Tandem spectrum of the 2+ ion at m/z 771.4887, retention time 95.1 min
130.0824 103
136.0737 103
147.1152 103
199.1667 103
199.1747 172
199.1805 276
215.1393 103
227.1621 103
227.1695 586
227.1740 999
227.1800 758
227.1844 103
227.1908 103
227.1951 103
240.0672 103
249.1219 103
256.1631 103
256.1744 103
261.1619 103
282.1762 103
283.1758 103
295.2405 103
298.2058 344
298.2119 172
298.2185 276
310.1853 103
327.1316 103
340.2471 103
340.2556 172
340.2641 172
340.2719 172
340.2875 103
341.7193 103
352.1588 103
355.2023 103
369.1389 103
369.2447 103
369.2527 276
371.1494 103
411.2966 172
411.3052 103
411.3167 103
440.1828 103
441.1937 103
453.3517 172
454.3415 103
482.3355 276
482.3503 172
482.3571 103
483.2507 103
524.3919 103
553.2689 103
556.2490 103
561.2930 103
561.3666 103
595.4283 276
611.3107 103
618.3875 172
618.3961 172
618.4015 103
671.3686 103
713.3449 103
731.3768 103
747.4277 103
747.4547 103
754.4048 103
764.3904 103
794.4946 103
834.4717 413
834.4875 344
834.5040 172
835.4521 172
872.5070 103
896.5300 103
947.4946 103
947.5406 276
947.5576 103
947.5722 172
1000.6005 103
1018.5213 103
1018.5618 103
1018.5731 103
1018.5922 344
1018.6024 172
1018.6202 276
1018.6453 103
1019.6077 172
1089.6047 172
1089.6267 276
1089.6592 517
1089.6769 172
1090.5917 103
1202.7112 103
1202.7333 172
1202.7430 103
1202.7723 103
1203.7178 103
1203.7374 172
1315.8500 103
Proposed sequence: ILLLAALSEGTTLVK - 99%
Modified residues: none
Theoretical neutral mass: 1540.9440 Da
Precursor mass error: +12.2 ppm
Bond coverage: 10 of 14
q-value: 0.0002
Protein: 3-phosphoshikimate 1-carboxyvinyltransferase (CHLRE_03g181300v5, A8JH48)
Location: 96-110
Protein's organism: Chlamydomonas reinhardtii
Precursor neutral mass: 1540.963 Da
Order not shown by the fragments: T11-V14
Ion assignments:
147.1152 → y1
199.1805 → a2
227.1740 → b2
340.2556 → b3
340.2641 → internal LLL
369.2527 → internal LLAA
453.3517 → b4
524.3919 → b5
561.3666 → y5
595.4283 → b6
618.3875 → y6
747.4277 → y7
834.4717 → y8
947.5406 → y9
1018.5731 → y10
1089.6047 → y11
1202.7112 → y12

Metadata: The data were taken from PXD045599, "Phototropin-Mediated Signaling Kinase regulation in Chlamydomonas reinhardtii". Source species: Chlamydomonas reinhardtii. The digest was prepared with trypsin. The data come from TripleTOF 5600.